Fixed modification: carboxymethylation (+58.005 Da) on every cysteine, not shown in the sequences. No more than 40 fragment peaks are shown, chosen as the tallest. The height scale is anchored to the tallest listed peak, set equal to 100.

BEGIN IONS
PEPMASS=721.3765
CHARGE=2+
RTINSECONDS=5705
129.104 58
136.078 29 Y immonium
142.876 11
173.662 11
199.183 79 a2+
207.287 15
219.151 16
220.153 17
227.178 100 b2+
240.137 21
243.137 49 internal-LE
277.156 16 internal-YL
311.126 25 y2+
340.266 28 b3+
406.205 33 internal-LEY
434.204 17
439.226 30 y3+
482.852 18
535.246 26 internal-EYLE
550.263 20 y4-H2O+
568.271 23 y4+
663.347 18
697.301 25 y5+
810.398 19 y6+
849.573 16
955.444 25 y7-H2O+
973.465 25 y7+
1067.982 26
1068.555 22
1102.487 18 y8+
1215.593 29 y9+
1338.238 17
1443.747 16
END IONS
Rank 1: LLLEYLEEKYE (0.99)
Formula: C68H104N12O22
Calculated mass: 1440.7388 Da
Source protein: Glutathione S-transferase class-mu 26 kDa isozyme (P08515)
Protein's organism: Schistosoma japonicum
Precursor neutral mass: 1440.738 Da

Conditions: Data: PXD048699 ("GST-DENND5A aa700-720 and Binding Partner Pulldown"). Sample origin: Rattus norvegicus. Affinity pull-down from embryonic rat brain lysate using a GST-fusion of a DENND5A fragment (amino acids 700-720) to identify its binding partners, such as MUPP1 and PALS1. Digest: trypsin. Measurements were performed with Orbitrap Fusion as the instrument.